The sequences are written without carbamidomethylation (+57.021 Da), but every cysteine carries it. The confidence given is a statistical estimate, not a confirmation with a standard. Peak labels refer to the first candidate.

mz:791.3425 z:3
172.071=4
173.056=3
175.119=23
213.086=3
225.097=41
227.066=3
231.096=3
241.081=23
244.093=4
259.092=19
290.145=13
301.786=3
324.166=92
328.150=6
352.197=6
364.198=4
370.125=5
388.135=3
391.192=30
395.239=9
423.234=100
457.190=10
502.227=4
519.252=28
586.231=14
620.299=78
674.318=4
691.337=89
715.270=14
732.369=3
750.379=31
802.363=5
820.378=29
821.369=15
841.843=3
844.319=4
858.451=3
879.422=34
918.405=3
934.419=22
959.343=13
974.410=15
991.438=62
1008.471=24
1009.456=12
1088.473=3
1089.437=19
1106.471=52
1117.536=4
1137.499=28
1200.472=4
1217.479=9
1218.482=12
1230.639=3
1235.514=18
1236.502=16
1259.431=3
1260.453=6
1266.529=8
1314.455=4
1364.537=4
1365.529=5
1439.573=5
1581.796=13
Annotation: internal GN (172.071); internal DG (173.056); y1 (175.119); internal TE-H2O (213.086); b2 (225.097); internal TE (231.096); internal EE-H2O (241.081); internal NE (244.093); internal EE (259.092); y2 (290.145); b3 (324.166); internal PTE (328.150); internal EEE-H2O (370.125); internal EEE (388.135); y3 (391.192); a4 (395.239); b4 (423.234); internal PTEE (457.190); y4-NH3 (502.227); y4 (519.252); internal PTEEE (586.231); y5 (620.299); y6-NH3 (674.318); y6 (691.337); b7-H2O (732.369); b7 (750.379); y7-H2O (802.363); y7 (820.378); b8 (879.422); y8 (934.419); y9-NH3 (974.410); y9 (991.438); b9 (1008.471); y10-H2O (1088.473); y10-NH3 (1089.437); y10 (1106.471); b10 (1137.499); y11-NH3 (1218.482); y11 (1235.514); b11 (1266.529); y12 (1364.537); y12 iso1 (1365.529)
Proposed sequence: SHVVPTEEEEEDGNEATQTDR (confidence 99%)
PTMs: none
Molecular formula: C94H146N28O44
Monoisotopic mass: 2371.0048 Da
Mass error: +0.4 ppm
Intensity explained: 87%
Protein match: Autophagy-related protein 13 (SMACR_03472, A0A8S8ZSJ6)
Residues: 712-732
Neutral mass: 2371.006 Da
Residues the ladder does not order: S1-H2, P5-E7

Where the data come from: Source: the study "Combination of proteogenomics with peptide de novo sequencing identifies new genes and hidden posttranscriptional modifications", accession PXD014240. Sample origin: Sordaria macrospora. Sample details: strain: R19027 (wild type); genotype: wild type; genome: PRJNA391581; material: mycelium; time: 7 days; medium: BMM liquid medium; method: trypsin digestion, pH 8. The protein sample was treated with trypsin for digestion.